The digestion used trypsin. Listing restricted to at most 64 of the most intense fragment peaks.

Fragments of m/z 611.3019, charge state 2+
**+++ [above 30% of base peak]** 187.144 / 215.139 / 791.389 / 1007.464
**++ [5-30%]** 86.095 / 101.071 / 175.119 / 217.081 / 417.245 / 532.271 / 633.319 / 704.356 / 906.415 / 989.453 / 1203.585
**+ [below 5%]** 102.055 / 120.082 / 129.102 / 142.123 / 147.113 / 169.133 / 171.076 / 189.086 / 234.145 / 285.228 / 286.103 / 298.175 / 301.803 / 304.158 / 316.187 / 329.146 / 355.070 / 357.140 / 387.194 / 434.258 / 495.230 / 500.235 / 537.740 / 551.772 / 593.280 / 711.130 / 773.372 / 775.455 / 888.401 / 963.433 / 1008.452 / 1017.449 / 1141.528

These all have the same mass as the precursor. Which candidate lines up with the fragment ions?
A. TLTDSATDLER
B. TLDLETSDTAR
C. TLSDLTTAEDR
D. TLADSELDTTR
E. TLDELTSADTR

Answer: A

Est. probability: 99%
Ions assigned: a2 at 187.144, y9 at 1007.464, y7 at 791.389, b2 at 215.139, y8 at 906.415, y5 at 633.319, y6 at 704.356, y3 at 417.245, immonium L/I at 86.095, y1 at 175.119, TD internal at 217.081, y9-H2O at 989.453, y4 at 532.271, b3 at 316.187, y9-H2O++ at 495.230, TD-CO internal at 189.086, y7-H2O++ at 387.194, y7-H2O at 773.372, y2 at 304.158, b5-H2O at 500.235, y8-H2O at 888.401, b3-H2O at 298.175, immonium E at 102.055, y10-H2O++ at 551.772